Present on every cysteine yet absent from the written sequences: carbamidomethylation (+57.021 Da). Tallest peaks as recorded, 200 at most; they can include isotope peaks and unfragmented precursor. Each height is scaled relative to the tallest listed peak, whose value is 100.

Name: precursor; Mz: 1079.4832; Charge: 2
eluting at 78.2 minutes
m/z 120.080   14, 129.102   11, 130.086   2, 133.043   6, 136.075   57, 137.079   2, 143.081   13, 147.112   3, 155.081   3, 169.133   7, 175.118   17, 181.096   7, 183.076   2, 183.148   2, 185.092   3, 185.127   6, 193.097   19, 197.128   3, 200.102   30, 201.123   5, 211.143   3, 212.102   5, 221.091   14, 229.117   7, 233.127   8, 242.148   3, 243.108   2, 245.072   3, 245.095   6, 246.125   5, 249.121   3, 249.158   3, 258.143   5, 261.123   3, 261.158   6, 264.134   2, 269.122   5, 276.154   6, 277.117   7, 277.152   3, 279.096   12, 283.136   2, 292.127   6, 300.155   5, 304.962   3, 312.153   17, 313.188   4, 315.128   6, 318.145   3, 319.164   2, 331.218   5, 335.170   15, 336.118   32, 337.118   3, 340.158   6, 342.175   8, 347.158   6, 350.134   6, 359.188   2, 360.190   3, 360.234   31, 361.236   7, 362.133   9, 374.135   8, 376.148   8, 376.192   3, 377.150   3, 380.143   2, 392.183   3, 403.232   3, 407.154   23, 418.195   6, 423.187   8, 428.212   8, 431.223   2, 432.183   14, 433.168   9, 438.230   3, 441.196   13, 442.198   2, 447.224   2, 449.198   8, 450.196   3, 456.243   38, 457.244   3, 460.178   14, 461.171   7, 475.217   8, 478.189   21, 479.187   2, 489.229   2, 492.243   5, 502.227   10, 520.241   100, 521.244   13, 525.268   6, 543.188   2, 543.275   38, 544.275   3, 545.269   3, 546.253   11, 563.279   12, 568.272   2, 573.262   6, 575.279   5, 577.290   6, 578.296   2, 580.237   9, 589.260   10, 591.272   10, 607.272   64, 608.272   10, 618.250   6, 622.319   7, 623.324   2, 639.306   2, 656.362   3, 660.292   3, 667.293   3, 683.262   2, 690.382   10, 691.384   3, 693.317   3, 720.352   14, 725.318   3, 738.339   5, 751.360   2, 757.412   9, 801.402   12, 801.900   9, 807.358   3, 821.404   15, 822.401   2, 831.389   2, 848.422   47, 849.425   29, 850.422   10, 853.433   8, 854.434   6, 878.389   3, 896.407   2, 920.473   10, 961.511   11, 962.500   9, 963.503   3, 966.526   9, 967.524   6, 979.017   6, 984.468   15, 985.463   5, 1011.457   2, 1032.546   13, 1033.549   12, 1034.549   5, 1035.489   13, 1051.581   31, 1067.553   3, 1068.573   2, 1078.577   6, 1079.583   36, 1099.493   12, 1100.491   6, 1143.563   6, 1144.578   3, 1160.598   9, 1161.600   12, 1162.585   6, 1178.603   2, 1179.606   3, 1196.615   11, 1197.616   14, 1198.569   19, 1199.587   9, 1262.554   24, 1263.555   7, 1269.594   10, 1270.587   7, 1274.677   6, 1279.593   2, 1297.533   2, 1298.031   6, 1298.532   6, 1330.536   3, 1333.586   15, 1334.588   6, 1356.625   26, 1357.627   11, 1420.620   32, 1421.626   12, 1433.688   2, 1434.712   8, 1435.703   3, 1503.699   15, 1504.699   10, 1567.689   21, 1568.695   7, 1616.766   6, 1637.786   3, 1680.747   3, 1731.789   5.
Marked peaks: F immonium = 120.080, y1-H2O+ = 129.102, y1-NH3+ = 130.086, Y immonium = 136.075, Y immonium isotope = 137.079, b2+ = 143.081, y1+ = 147.112, b3+ = 200.102, y2-H2O+ = 258.143, y2+ = 276.154, internal AGY = 292.127, internal GYD = 336.118, internal GYD isotope = 337.118, internal AYD = 350.134, y3-CH4SO+ = 359.188, internal DYT-H2O = 362.133, internal PM(ox)E = 374.135, internal DYT = 380.143, internal AGYD = 407.154, y3+ = 423.187, internal GYDL = 449.198, a5+ = 450.196, y4-CH4SO+ = 456.243, y4-CH4SO+ isotope = 457.244, b5-H2O+ = 460.178, internal SPM(ox)E = 461.171, b5+ = 478.189, y4-H2O+ = 502.227, y4+ = 520.241, y4+ isotope = 521.244, y5-CH4SO+ = 543.275, y5-CH4SO+ isotope = 544.275, a6+ = 563.279, b6-H2O+ = 573.262, y5-H2O+ = 589.260, b6+ = 591.272, y5+ = 607.272, y5+ isotope = 608.272, y6-CH4SO+ = 656.362, y11++ = 667.293, y6+ = 720.352, b7+ = 738.339, b8-H2O+ = 807.358, y7+ = 821.404, y7+ isotope = 822.401, b9+ = 896.407, y8-CH4SO+ = 920.473, y8+ = 984.468, y8+ isotope = 985.463, y9-CH4SO+ = 1035.489, y9+ = 1099.493, y9+ isotope = 1100.491, y10+ = 1262.554, y10+ isotope = 1263.555, y11-CH4SO+ = 1269.594, y11-CH4SO+ isotope = 1270.587, y11+ = 1333.586, y11+ isotope = 1334.588, y12-CH4SO+ = 1356.625, y12-CH4SO+ isotope = 1357.627, y12+ = 1420.620, y12+ isotope = 1421.626, y13-CH4SO+ = 1503.699, y13-CH4SO+ isotope = 1504.699, y13+ = 1567.689, y13+ isotope = 1568.695, y14-CH4SO+ = 1616.766
First choice: AAGYDLFSAYDYTISPM(ox)EK (99%)
Chemical formula: C98H140N20O33S | Calculated mass: 2156.9612 Da | Matched intensity: 50% | From protein: Deoxyuridine 5'-triphosphate nucleotidohydrolase (Dut, Q9CQ43) | Observed mass: 2156.952 Da | Order taken from the database: Y4-D5

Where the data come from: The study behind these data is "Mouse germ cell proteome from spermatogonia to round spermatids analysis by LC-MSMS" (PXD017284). The sample derives from Mus musculus. The sample: material: male germ cells; fraction: fraction 2. The protease here was trypsin. How were the spectra acquired? On Q Exactive HF, using HCD.